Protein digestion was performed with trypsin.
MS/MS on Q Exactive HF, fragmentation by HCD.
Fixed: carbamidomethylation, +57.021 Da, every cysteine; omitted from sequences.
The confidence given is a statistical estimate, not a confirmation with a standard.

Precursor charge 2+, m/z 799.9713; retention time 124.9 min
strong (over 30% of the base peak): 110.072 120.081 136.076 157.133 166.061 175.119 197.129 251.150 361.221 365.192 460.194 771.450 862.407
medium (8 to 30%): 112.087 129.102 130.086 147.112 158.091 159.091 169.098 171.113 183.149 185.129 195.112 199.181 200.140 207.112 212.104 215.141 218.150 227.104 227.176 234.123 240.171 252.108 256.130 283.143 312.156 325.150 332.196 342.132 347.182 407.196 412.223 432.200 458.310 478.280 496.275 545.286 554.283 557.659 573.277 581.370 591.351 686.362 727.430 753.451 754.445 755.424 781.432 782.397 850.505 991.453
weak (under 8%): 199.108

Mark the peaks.
147.112 y1 +K; 218.150 y2 +A; 753.451 y7; 850.505 y8 +P; 251.150 b2 +IH; 365.192 b3 +N; 478.280 b4 +I; 591.351 b5 +L; 129.102 y1-H2O; 130.086 y1-NH3; 200.140 y2-H2O; 496.275 y10-NH3²⁺; 347.182 b3-H2O; 256.130 int. GTP; 110.072 imm. H

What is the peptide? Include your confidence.
* IHNILGTPPPDLLAK (high, 99%)

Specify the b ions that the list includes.
b2, b3, b4 and b5.

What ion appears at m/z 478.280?
The signal at m/z 478.280 is annotated b4: the first 4 residues (IHNI), charge 1+.

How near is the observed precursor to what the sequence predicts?
The error is +5.5 ppm relative to the theoretical m/z of 799.9669.